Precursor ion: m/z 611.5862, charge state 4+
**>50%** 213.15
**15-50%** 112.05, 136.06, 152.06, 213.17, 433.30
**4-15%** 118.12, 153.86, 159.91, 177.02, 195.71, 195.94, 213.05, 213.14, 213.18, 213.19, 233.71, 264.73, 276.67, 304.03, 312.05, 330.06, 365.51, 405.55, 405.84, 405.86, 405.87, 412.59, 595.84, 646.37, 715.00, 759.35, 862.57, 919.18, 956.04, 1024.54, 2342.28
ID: [TMT6plex]-K[TMT6plex]EGTGSTATSSSSTAGAAGK[TMT6plex]
Conf.: tentative, 60%
Peak assignments: {"433.30": "y2", "595.84": "b8(2+)", "646.37": "b9(2+)"}

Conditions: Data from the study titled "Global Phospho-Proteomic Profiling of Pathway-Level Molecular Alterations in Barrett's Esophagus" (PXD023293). Taxon: Homo sapiens. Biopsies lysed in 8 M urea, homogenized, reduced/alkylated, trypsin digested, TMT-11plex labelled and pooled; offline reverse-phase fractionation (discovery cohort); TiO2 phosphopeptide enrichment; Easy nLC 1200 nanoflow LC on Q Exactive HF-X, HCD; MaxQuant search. The sample: material: esophageal biopsy; multiplexed: Barrett's esophagus, paired adjacent normal and non-Barrett's control biopsies. Peptides were produced with trypsin as the protease. The instrument used was Q Exactive HF-X. Fragment peaks have been charge-reduced to 1+ wherever their charge could be determined.